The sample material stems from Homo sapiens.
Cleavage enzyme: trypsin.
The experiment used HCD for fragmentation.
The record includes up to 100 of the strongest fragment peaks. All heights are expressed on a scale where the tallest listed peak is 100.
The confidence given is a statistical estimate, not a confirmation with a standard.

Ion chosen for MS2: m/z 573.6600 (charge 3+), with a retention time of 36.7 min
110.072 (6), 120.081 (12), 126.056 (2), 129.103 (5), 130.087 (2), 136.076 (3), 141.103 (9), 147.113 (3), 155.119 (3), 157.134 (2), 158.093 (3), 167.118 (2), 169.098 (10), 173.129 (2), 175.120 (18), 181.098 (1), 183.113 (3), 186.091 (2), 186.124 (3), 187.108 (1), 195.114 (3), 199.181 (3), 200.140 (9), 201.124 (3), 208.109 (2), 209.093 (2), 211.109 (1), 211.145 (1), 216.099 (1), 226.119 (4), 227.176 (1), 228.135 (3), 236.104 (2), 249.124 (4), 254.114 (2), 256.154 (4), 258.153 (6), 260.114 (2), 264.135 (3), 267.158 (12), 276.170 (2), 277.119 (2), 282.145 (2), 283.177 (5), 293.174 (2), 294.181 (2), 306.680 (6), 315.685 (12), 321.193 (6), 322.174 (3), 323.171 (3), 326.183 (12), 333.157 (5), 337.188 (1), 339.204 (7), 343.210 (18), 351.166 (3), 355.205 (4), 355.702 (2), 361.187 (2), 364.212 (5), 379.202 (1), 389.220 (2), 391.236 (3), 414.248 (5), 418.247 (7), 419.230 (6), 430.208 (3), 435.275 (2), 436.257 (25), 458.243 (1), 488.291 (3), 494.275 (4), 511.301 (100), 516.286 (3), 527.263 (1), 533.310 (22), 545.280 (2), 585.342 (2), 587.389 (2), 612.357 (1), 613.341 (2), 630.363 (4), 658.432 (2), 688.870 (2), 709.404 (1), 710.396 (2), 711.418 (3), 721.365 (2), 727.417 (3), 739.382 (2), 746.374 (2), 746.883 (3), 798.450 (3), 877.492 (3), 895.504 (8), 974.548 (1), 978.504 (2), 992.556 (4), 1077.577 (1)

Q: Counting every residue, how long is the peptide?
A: The peptide is 17 residues long.

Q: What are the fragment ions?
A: 175.120: y1, 343.210: y3, 414.248: y4, 511.301: y5, 256.154: y5++, 711.418: y7, 798.450: y8, 895.504: y9, 992.556: y10, 226.119: b2, 339.204: b3, 436.257: b4, 533.310: b5, 630.363: b6, 727.417: b7, 158.093: y1-NH3, 326.183: y3-NH3, 494.275: y5-NH3, 877.492: y9-H2O, 974.548: y10-H2O, 208.109: b2-H2O, 209.093: b2-NH3, 321.193: b3-H2O, 322.174: b3-NH3, 418.247: b4-H2O, 419.230: b4-NH3, 516.286: b5-NH3, 612.357: b6-H2O, 613.341: b6-NH3, 709.404: b7-H2O, 710.396: b7-NH3, 1077.577: b11-H2O, 141.103: int(PA-CO), 167.118: int(PP-CO), 169.098: int(PA), 173.129: int(SI-CO), 183.113: int(SI-H2O), 195.114: int(PP), 201.124: int(SI), 211.145: int(PL), 264.135: int(PPS-H2O), 282.145: int(PPS), 337.188: int(PAPA), 379.202: int(PPPS), 389.220: int(PPPP)

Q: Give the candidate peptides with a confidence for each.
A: QPLPPPPPPSSIPAPAR - 99%